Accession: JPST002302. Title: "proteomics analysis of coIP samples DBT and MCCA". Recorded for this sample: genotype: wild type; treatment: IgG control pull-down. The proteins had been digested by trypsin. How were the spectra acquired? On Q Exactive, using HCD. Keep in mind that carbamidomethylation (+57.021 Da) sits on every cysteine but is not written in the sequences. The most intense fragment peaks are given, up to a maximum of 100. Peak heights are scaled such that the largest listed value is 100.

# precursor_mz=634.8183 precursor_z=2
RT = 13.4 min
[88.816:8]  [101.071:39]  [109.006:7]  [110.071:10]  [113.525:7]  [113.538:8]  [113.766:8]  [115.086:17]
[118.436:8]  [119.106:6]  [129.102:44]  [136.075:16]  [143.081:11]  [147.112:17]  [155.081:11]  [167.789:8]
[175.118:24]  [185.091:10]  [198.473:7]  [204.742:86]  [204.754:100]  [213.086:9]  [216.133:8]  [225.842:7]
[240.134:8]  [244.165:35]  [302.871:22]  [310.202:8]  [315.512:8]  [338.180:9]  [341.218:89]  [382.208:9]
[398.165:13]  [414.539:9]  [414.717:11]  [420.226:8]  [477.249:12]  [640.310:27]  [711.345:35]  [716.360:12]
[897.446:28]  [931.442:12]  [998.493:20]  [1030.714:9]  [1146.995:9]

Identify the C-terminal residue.
Lysine (K).

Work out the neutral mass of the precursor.
Applying (m/z − 1.00728) × 2 yields 1267.622 Da.

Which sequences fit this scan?
AAQTSVAYGCIK (prob. 99%)

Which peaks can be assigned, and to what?
101.071 = Imm-Q, 115.086 = a2, 129.102 = y1-H2O, 136.075 = Imm-Y, 143.081 = b2, 147.112 = y1, 420.226 = y3, 477.249 = y4, 640.310 = y5, 711.345 = y6, 897.446 = y8, 998.493 = y9

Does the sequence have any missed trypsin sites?
None.

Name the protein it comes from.
Arginine--tRNA ligase, cytoplasmic (Rars1, Q9D0I9), residues 493 to 504.

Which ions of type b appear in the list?
b2.